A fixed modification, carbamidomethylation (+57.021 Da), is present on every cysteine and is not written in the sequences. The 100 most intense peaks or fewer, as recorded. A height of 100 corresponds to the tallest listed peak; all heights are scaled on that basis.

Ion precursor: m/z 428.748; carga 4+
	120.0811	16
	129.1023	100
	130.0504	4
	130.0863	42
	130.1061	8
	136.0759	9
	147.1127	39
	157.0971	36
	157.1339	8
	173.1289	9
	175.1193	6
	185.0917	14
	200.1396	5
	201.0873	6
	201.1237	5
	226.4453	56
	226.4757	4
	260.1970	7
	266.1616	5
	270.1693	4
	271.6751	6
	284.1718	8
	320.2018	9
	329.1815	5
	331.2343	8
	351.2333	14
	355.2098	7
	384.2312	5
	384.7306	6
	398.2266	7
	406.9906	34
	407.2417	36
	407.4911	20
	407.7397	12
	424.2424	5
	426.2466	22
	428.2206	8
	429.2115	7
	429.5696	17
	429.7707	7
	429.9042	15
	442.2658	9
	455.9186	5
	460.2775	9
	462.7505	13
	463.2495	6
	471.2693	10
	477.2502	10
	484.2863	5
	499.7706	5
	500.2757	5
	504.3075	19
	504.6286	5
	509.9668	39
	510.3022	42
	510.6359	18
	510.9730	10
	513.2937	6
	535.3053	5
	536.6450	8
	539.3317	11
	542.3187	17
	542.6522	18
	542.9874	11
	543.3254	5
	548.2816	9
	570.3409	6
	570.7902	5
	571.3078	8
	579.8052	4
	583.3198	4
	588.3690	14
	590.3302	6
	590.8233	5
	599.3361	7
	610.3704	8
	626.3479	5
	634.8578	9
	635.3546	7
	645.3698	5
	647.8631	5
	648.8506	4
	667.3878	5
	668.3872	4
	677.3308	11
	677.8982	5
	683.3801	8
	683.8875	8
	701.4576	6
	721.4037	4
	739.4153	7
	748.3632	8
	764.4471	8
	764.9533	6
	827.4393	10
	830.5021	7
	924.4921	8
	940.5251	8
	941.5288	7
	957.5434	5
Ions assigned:
129.1023  y_1-H2O
130.0863  y_1-NH3
510.3022  y_13³⁺+i
509.9668  y_13³⁺
147.1127  y_1
407.2417  y_7-NH3²⁺
157.0971  a_2
406.9906  y_14⁴⁺
510.6359  y_13³⁺+2i
542.6522  y_14³⁺+i
542.3187  y_14³⁺
185.0917  b_2
588.3690  y_5
351.2333  y_6²⁺
407.7397  y_7-NH3²⁺+i
542.9874  y_14³⁺+2i
510.9730  y_13³⁺+3i
471.2693  y_8-NH3²⁺
460.2775  y_4
442.2658  y_4-H2O
331.2343  y_3
764.4471  y_13²⁺
130.1061  y_1-H2O+i
830.5021  y_7
260.1970  y_2
764.9533  y_13²⁺+i
701.4576  y_6
667.3878  internal PSIRNV
329.1815  internal KEA
543.3254  y_14³⁺+3i
500.2757  internal ELKE
424.2424  prec-H2O⁴⁺
668.3872  internal PSIRNV+i
Putative IDs:
1. SPSIRNVQELKEAIK, 0.99
Modifications: none
Chemical formula: C74H130N22O24
Intensity explained: 52%
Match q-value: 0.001
Source protein: Collagen alpha-1(VI) chain (COL6A1, P12109)
Location: 678-692
Protein's organism: Homo sapiens
Neutral mass: 1710.963 Da
Stretches of unproven order: S3-Q8
Further peaks fit a co-eluting peptide: KSNFAEALAAHK (3+, m/z 429.57): y_2 284.1718, y_3 355.2098, y_4 426.2466, y_5 539.3317, b_5 548.2816, y_6 610.3704, b_6 677.3308, y_7 739.4153, b_7 748.3632

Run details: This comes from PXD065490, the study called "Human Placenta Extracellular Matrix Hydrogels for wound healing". The material is from Homo sapiens. The sample: material: decellularized placental extracellular matrix. Cleaved with trypsin. Spectrometer: Orbitrap Exploris 480.